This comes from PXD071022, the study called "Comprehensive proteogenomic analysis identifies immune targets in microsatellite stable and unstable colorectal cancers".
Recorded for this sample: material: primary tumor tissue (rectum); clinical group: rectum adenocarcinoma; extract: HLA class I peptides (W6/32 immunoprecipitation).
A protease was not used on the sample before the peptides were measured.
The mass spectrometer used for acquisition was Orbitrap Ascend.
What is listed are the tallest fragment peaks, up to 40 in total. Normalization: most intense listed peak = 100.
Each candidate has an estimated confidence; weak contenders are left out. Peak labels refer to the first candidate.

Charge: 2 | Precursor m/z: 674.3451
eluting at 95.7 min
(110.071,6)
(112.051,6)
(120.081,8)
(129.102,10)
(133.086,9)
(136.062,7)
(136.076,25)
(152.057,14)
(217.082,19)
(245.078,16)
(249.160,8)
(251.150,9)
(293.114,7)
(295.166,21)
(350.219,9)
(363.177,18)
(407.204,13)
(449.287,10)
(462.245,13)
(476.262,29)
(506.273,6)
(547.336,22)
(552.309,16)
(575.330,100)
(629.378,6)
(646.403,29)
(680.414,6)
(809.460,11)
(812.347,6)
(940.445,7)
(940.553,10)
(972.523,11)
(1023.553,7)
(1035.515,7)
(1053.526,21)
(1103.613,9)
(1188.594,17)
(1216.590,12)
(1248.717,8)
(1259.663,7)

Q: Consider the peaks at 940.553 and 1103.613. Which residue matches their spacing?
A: Gap of 163.060 observed, consistent with residue mass 163.063 for tyrosine (Y).

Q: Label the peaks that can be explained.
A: 136.076 (immonium Y) | 1053.526 (b8) | 295.166 (y2) | 217.082 (a2) | 1188.594 (a9) | 245.078 (b2) | 552.309 (y8^2+) | 1216.590 (b9) | 940.553 (y7) | 1103.613 (y8) | 120.081 (immonium F) | 1035.515 (b8-18) | 940.445 (b7) | 812.347 (b6)

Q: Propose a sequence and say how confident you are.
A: DEYEKFKLYL 99%

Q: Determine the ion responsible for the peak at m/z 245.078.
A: m/z 245.078 corresponds to b2, i.e. the first 2 residues (DE), charge 1+.

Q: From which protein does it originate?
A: Transmembrane protein 120B (TMEM120B, A0PK00), residues 127 to 136; the same sequence is also encoded elsewhere (other genes: 1).